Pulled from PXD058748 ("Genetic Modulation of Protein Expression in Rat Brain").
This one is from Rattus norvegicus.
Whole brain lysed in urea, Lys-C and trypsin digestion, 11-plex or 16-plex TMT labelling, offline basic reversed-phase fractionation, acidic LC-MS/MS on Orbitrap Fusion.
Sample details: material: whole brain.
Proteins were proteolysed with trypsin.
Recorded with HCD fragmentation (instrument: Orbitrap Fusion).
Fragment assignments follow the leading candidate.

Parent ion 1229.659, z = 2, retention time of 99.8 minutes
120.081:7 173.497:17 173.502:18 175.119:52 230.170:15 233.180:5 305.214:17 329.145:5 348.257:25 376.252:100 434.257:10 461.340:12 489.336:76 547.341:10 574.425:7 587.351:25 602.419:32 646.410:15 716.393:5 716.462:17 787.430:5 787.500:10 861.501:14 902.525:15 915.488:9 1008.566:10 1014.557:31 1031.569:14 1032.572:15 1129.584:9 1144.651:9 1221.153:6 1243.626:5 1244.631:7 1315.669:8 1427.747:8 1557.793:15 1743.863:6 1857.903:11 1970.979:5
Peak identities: y1 at 175.119, y5 at 587.351, y6 at 716.393, y7 at 787.430, y9 at 915.488, y10 at 1014.557, y11 at 1129.584, y12 at 1243.626, y14 at 1427.747, b1 at 376.252, b2 at 489.336, b3 at 602.419, b4 at 716.462, b5 at 787.500, b6 at 902.525, b7 at 1031.569, b8 at 1144.651, a1 at 348.257, a2 at 461.340, a3 at 574.425, p-NH3++ at 1221.153, int. NDV at 329.145, cleaved tag at 305.214, b7 isotope at 1032.572, y12 isotope at 1244.631
Match: [+304.2071]-ALINADELANDVAGAEALLDR
Match probability: 99%
Competing matches: none in contention
Modified residues: a TMTpro tag on the N-terminus
Formula: C99[13C]7H177N27[15N]2O37
Cleavages seen: 16 of 20
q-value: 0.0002
Observed mass: 2457.303 Da